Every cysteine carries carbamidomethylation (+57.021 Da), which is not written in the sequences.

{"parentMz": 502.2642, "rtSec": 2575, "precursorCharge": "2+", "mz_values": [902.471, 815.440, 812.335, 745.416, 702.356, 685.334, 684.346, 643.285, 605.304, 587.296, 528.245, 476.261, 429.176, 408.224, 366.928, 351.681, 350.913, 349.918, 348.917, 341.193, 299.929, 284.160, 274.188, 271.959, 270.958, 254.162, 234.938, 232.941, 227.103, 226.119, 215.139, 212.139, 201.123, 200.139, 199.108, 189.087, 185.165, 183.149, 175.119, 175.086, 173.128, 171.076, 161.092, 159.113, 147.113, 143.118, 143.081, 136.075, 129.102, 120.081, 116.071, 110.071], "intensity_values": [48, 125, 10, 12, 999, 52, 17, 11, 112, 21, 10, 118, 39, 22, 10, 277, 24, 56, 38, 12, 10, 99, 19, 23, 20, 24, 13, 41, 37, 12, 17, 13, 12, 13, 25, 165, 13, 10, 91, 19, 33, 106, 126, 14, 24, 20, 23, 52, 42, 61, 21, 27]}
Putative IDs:
* TSLPEW[Oxidation]VR (confidence 90%)
Modifications: oxidation on W6
Formula: C45H70N12O14
Precursor error: +0.4 ppm
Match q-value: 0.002
Source protein: Lectin (LE1, P05046)
Protein positions: 230-237
Protein's organism: Glycine max
Peak assignments:
702.356	y5
351.681	y5^2+
189.087	b2
161.092	a2
815.440	y6
476.261	y3
605.304	y4
171.076	b2-H2O
284.160	b3-H2O
175.119	y1
685.334	y5-NH3
902.471	y7
429.176	int PEW[Oxidation]
227.103	int PE
173.128	int SL-CO
199.108	int PE-CO
408.224	y6^2+
587.296	y4-H2O
274.188	y2
684.346	y5-H2O
201.123	int SL
528.245	int PEW[Oxidation]V

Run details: Conditions of this sample: organism: Glycine max; material: soybean protein isolate; extract: alkaline extraction, acid precipitation, soluble at pH 7.2, ultrafiltration 3 kDa. The protease here was trypsin. Peptides were fragmented with HCD and the spectra were recorded on Orbitrap Exploris 480.